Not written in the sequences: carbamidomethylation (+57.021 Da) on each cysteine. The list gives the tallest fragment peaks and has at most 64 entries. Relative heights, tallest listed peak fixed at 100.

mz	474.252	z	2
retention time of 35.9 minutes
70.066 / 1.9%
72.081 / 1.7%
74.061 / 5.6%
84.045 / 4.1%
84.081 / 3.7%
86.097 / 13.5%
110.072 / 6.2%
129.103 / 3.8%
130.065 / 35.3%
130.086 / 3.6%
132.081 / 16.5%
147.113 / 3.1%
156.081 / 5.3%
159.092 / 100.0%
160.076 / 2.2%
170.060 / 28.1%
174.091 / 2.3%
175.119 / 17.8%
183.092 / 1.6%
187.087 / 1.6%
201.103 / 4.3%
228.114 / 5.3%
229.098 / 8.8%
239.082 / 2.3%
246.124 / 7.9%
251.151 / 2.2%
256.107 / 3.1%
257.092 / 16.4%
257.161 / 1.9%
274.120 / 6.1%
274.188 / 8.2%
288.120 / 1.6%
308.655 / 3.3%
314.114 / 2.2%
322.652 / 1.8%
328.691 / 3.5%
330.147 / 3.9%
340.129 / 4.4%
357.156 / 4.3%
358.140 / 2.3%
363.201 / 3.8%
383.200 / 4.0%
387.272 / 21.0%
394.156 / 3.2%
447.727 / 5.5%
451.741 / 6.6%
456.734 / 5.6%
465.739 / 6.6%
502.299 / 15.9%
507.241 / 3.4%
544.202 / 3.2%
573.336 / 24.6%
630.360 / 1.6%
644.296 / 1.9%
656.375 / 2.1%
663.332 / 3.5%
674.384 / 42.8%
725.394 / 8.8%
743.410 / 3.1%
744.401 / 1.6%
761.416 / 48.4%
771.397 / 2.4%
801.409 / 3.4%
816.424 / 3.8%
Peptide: WSTADLVR
Certainty: 99%
Mods: none
Elemental formula: C42H66N12O13
Calculated mass: 946.4872 Da
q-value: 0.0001
Source protein: 2-hydroxyhepta-2,4-diene-1,7-dioate isomerase (GPY51_03490, A0A6L9JFZ4)
Measured neutral mass: 946.489 Da
Order taken from the database: none
Peaks accounted for:
ion	m/z
y_1	175.119
y_2	274.188
y_3	387.272
y_4	502.299
y_5	573.336
y_6	674.384
y_7	761.416
b_2	274.120
y_2-NH3	257.161
y_6-H2O	656.375
y_6-H2O(2+)	328.691
y_7-H2O	743.410
b_2-H2O	256.107
b_3-H2O	357.156
a_2	246.124
parent-NH3(2+)	465.739
int TAD	288.120
V immonium	72.081
T immonium	74.061
L/I immonium	86.097
W immonium	159.092
y_7-H2O iso1	744.401

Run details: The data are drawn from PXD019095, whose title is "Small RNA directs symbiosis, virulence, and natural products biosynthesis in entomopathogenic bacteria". Derived from Photorhabdus laumondii. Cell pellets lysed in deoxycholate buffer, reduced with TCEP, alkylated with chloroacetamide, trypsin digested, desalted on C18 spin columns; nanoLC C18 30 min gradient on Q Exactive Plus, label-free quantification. The digest was prepared with trypsin.